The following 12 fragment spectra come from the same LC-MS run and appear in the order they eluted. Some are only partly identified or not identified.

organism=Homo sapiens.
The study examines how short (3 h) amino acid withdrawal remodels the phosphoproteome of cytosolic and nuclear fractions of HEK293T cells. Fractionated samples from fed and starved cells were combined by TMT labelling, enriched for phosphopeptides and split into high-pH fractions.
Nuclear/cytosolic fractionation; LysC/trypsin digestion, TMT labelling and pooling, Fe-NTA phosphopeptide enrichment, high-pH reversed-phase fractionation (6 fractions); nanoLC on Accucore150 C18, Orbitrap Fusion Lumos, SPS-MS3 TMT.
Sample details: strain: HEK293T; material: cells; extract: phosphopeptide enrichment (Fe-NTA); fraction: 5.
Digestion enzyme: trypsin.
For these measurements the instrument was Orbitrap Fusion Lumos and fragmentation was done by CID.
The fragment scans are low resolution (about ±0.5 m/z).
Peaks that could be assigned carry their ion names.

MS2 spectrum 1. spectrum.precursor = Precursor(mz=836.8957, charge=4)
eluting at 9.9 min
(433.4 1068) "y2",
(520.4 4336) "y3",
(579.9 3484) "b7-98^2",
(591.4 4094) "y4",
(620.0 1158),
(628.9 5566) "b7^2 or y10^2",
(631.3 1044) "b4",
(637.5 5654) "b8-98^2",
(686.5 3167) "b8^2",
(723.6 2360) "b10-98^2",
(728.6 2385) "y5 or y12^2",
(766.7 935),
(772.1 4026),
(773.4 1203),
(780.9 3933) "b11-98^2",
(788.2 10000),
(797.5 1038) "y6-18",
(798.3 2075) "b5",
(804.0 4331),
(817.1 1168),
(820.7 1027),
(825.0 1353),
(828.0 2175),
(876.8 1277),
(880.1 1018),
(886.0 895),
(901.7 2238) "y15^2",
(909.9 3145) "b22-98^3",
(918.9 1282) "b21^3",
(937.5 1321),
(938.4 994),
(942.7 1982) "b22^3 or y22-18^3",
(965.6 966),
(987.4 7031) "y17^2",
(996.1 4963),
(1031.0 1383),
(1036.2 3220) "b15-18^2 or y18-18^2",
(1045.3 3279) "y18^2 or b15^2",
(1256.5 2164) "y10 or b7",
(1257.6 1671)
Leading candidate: [TMT6plex]-GNTES[Phospho]K[TMT6plex]TDGDDTETVPSEQSHASGK[TMT6plex] - 60%; [TMT6plex]-GNTESK[TMT6plex]T[Phospho]DGDDTETVPSEQSHASGK[TMT6plex] - 20%; [TMT6plex]-GNT[Phospho]ESK[TMT6plex]TDGDDTETVPSEQSHASGK[TMT6plex] - 20%
The fragments leave the site open.

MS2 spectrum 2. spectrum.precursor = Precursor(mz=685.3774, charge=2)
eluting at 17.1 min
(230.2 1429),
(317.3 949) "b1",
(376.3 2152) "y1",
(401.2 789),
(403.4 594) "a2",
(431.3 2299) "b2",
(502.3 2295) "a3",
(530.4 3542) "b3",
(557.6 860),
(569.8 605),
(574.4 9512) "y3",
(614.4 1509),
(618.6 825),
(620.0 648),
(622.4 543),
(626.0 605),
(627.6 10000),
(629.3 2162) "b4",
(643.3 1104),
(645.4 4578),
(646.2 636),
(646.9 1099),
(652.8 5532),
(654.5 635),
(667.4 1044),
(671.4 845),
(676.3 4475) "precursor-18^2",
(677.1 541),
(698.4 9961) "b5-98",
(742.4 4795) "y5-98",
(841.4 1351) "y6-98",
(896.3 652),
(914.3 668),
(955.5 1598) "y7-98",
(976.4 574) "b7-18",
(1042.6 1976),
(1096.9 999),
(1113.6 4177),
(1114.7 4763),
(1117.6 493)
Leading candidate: [TMT6plex]-SNVVS[Phospho]PTK[TMT6plex] - 99%

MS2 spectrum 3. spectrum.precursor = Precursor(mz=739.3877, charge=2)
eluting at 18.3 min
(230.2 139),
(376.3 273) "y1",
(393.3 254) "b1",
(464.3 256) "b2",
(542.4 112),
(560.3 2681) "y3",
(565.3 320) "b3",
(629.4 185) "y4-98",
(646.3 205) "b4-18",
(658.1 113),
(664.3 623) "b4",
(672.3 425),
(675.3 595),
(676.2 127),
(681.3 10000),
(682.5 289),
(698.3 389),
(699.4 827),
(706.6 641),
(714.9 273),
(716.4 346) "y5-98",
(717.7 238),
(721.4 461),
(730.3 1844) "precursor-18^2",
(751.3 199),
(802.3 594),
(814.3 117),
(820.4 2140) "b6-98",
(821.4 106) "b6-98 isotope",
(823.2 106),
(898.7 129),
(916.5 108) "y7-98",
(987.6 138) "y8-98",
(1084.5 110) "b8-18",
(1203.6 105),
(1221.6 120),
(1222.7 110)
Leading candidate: [TMT6plex]-YATVSS[Phospho]PSK[TMT6plex] - 95%

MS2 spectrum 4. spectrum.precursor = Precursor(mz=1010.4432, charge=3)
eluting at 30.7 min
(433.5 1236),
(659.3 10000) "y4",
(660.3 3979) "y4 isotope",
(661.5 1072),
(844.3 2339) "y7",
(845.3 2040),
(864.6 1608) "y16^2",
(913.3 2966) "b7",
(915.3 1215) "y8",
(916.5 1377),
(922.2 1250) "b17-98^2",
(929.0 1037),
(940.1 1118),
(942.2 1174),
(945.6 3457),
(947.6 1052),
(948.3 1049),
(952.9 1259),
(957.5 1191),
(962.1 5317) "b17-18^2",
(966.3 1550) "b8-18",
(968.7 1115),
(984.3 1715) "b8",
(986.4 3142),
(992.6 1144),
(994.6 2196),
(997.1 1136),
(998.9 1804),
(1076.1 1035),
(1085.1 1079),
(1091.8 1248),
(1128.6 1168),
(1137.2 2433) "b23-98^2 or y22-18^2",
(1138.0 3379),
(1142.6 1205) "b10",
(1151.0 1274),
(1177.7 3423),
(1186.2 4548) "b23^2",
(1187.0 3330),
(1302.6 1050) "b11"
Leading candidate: [TMT6plex]-TGS[Phospho]PSSSASAC[Carbamidomethyl]S[Phospho]PGGM[Oxidation]LSSAGGAPEGK[TMT6plex] - 25%; [TMT6plex]-TGS[Phospho]PSSSASAC[Carbamidomethyl]SPGGM[Oxidation]LSS[Phospho]AGGAPEGK[TMT6plex] - 20%; [TMT6plex]-TGS[Phospho]PSSSASAC[Carbamidomethyl]SPGGM[Oxidation]LS[Phospho]SAGGAPEGK[TMT6plex] - 15%; [TMT6plex]-TGSPS[Phospho]SSASAC[Carbamidomethyl]S[Phospho]PGGM[Oxidation]LSSAGGAPEGK[TMT6plex] - 5%
The fragments leave the site open.

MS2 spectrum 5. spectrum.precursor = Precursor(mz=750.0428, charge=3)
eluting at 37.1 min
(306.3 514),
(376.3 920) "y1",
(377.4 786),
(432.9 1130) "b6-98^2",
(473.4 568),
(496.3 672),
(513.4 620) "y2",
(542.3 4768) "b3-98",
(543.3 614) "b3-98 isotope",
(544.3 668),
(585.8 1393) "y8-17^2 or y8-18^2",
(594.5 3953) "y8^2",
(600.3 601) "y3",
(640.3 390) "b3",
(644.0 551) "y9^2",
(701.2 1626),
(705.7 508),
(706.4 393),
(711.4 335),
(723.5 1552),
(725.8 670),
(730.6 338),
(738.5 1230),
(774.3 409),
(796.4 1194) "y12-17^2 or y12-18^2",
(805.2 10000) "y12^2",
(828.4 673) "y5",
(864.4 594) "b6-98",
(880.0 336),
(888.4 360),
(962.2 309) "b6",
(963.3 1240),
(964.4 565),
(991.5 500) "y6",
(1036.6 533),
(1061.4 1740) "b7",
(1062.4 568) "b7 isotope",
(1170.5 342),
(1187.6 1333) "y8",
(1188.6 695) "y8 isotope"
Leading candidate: [TMT6plex]-NES[Phospho]PPQVPVYNNSHK[TMT6plex] - 99%

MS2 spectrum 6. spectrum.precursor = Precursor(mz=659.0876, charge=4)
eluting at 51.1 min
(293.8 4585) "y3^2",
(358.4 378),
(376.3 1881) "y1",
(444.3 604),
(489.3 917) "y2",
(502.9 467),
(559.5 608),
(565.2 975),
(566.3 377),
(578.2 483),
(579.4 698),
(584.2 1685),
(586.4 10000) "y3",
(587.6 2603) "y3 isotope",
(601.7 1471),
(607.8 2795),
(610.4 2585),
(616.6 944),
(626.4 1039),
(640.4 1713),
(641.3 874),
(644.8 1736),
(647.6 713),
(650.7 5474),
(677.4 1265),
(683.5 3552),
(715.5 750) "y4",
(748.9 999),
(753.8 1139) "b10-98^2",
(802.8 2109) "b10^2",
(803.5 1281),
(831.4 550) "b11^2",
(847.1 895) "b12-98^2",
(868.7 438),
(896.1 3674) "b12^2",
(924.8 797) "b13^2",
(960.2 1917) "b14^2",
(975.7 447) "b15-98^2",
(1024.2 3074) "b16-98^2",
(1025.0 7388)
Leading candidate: [TMT6plex]-VAYEGS[Phospho]DSEK[TMT6plex]GEGAEPLK[TMT6plex] - 50%; [TMT6plex]-VAYEGSDS[Phospho]EK[TMT6plex]GEGAEPLK[TMT6plex] - 40%; [TMT6plex]-VAY[Phospho]EGSDSEK[TMT6plex]GEGAEPLK[TMT6plex] - 10%
The fragments leave the site open.

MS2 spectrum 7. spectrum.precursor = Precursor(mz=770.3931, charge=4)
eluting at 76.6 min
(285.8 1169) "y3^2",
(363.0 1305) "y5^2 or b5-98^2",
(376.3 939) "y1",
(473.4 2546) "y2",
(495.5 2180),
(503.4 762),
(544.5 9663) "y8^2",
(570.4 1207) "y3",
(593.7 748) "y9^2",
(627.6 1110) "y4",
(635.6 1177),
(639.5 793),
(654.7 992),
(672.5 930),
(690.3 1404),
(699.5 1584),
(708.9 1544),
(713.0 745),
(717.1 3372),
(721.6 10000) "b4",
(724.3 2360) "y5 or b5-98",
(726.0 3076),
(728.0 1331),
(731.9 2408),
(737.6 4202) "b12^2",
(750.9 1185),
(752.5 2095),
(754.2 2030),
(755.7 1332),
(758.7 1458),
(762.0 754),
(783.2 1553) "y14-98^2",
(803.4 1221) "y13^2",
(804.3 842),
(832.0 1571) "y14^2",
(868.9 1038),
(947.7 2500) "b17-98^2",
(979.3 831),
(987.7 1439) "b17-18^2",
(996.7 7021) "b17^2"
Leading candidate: [TMT6plex]-NLS[Phospho]PTPASPNQGPPPQVPVS[Phospho]PGPPK[TMT6plex] - 55%; [TMT6plex]-NLSPT[Phospho]PASPNQGPPPQVPVS[Phospho]PGPPK[TMT6plex] - 25%; [TMT6plex]-NLSPTPAS[Phospho]PNQGPPPQVPVS[Phospho]PGPPK[TMT6plex] - 20%
The fragments leave the site open.

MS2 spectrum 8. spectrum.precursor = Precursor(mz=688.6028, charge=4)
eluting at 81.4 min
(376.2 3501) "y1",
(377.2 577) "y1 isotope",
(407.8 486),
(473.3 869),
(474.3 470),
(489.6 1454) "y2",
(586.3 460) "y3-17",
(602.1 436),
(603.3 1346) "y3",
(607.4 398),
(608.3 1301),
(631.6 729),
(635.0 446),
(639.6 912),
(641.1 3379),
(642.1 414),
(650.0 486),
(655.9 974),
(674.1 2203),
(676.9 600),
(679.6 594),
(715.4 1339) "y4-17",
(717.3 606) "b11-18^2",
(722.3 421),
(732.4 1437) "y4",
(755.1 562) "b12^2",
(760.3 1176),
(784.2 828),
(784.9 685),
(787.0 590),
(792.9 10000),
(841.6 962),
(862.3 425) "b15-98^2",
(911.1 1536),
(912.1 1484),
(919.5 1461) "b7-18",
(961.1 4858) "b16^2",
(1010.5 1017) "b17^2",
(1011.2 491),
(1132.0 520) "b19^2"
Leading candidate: [TMT6plex]-TVS[Phospho]PGSVS[Phospho]PIHGQGQVVENLK[TMT6plex] - 60%; [TMT6plex]-TVS[Phospho]PGS[Phospho]VSPIHGQGQVVENLK[TMT6plex] - 15%; [TMT6plex]-TVSPGS[Phospho]VS[Phospho]PIHGQGQVVENLK[TMT6plex] - 10%
The fragments leave the site open.

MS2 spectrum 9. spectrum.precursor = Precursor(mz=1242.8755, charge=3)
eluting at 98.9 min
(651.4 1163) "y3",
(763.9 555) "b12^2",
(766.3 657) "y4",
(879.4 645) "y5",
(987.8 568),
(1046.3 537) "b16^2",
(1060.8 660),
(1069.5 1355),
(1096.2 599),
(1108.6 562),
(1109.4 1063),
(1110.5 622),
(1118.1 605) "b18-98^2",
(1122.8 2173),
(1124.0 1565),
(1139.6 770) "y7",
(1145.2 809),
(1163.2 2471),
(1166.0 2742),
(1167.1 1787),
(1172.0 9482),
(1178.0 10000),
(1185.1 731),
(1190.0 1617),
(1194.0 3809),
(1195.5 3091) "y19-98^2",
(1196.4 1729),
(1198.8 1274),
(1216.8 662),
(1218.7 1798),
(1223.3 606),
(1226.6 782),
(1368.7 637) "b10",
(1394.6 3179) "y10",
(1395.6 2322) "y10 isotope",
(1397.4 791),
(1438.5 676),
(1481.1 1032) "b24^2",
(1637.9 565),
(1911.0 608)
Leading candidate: [TMT6plex]-VLSGNC[Carbamidomethyl]NHQEGTS[Phospho]S[Phospho]DDELPSAEMIDFQK[TMT6plex] - 45%; [TMT6plex]-VLSGNC[Carbamidomethyl]NHQEGT[Phospho]SS[Phospho]DDELPSAEMIDFQK[TMT6plex] - 10%; [TMT6plex]-VLSGNC[Carbamidomethyl]NHQEGT[Phospho]S[Phospho]SDDELPSAEMIDFQK[TMT6plex] - 10%; [TMT6plex]-VLS[Phospho]GNC[Carbamidomethyl]NHQEGTSS[Phospho]DDELPSAEMIDFQK[TMT6plex] - 10%
The fragments leave the site open.

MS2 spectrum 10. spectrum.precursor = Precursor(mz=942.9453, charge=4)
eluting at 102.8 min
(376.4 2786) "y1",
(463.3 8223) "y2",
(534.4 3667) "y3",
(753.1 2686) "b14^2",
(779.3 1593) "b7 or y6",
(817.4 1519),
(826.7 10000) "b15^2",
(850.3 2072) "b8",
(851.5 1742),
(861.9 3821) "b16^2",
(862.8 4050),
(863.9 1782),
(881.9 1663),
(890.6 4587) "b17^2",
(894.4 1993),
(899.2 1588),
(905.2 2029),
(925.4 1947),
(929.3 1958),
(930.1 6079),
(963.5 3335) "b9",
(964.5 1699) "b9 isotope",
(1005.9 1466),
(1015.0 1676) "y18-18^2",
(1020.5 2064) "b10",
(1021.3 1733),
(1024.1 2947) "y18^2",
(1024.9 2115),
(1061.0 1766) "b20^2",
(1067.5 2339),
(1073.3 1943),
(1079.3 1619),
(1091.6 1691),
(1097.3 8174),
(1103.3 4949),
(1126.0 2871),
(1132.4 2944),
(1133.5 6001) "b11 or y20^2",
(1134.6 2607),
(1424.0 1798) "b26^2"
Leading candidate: [Acetyl]-SHVAVENALGLDQQFAGLDLNSS[Phospho]DNQSGGSTASK[TMT6plex] - 25%; [Acetyl]-SHVAVENALGLDQQFAGLDLNS[Phospho]SDNQSGGSTASK[TMT6plex] - 20%; [Acetyl]-SHVAVENALGLDQQFAGLDLNSSDNQSGGS[Phospho]TASK[TMT6plex] - 20%; [Acetyl]-SHVAVENALGLDQQFAGLDLNSSDNQS[Phospho]GGSTASK[TMT6plex] - 20%
The fragments leave the site open.

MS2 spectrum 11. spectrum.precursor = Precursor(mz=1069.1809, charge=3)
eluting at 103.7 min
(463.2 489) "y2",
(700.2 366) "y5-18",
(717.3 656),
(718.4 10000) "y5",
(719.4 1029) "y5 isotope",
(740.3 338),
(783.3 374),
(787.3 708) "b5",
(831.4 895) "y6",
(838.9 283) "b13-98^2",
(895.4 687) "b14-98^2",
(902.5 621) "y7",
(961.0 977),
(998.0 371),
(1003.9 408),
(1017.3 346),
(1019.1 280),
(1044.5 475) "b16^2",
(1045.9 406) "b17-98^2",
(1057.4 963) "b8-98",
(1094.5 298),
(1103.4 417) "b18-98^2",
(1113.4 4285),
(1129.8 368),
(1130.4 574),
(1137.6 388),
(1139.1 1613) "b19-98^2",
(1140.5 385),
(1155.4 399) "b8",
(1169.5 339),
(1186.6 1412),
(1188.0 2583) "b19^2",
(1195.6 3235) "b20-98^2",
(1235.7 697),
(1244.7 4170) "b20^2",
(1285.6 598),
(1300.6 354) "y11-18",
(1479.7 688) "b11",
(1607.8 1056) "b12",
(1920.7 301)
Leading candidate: [TMT6plex]-LEDAES[Phospho]SNPNLQS[Phospho]LLSTDALPSASK[TMT6plex] - 35%; [TMT6plex]-LEDAESS[Phospho]NPNLQS[Phospho]LLSTDALPSASK[TMT6plex] - 20%; [TMT6plex]-LEDAES[Phospho]SNPNLQSLLS[Phospho]TDALPSASK[TMT6plex] - 15%; [TMT6plex]-LEDAESS[Phospho]NPNLQSLLS[Phospho]TDALPSASK[TMT6plex] - 10%
The fragments leave the site open.

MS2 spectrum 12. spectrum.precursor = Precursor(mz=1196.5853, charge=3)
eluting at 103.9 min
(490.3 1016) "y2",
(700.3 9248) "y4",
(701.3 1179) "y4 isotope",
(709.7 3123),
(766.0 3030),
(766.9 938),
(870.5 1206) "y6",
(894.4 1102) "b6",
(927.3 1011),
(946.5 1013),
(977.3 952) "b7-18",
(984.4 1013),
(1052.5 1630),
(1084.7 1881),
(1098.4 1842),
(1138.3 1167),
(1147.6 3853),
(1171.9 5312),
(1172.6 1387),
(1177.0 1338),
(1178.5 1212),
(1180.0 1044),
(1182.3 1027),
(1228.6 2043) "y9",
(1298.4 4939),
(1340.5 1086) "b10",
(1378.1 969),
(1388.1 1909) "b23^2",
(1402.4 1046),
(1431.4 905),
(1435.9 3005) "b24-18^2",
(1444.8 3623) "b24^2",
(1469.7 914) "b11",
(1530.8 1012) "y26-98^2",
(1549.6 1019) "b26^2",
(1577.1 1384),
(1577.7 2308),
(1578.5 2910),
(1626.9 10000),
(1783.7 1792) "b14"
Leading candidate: [TMT6plex]-VTSS[Phospho]PITSEEESNLSNDFIDENGLPINK[TMT6plex] - 65%; [TMT6plex]-VTS[Phospho]SPITSEEESNLSNDFIDENGLPINK[TMT6plex] - 15%; [TMT6plex]-VT[Phospho]SSPITSEEESNLSNDFIDENGLPINK[TMT6plex] - 5%
The fragments leave the site open.